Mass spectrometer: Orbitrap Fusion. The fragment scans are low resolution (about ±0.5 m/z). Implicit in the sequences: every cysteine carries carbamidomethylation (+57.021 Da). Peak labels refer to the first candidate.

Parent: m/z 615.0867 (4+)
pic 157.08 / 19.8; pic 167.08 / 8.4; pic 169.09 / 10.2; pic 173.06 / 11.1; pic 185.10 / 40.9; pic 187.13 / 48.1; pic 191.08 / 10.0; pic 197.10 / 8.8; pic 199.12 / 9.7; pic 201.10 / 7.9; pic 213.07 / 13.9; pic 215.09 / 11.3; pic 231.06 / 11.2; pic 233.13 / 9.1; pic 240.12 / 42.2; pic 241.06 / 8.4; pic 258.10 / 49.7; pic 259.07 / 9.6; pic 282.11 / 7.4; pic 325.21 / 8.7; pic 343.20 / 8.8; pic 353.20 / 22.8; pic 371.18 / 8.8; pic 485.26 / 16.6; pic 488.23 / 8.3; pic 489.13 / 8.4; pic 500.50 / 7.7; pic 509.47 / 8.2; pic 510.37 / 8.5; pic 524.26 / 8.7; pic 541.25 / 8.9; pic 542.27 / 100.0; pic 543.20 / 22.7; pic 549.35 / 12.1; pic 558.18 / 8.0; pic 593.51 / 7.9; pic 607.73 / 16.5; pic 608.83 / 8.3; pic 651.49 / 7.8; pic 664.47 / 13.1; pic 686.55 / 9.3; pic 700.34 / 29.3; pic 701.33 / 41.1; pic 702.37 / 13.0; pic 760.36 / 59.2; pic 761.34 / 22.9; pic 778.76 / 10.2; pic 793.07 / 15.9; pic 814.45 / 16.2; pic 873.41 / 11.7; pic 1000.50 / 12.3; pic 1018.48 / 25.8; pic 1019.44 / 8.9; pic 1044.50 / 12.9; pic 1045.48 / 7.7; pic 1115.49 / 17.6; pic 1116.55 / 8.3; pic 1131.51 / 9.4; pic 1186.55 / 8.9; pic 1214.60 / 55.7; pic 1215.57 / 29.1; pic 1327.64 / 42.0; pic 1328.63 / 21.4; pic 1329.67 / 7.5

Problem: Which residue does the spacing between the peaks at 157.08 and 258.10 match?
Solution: Gap: 101.02 | Match: threonine (T) | Residue mass: 101.05

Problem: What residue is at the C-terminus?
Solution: It is arginine (R).

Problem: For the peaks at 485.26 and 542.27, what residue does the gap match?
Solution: The residue matching the gap of 57.01 is glycine (G), residue mass 57.02.

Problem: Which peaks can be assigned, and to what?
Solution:
b(2) 157.08
y(1)-H2O 167.08
y(1) 185.10
b(3)-H2O 240.12
b(3) 258.10
y(2)-H2O 282.11
a(4) 343.20
b(4)-H2O 353.20
b(4) 371.18
y(4) 485.26
y(5)-H2O 524.26
y(5) 542.27
y(5) isotope 543.20
b(11) 2+ 607.73
b(12) 2+ 651.49
y(7) 760.36
y(7) isotope 761.34
b(15) 2+ 793.07
y(8) 873.41
y(19) 2+ 1044.50
b(11) 1214.60
b(11) isotope 1215.57

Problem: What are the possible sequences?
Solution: GVTIPYR(+10)PK(+8)PSSSPVIFAGGQDR(+10) - 0.99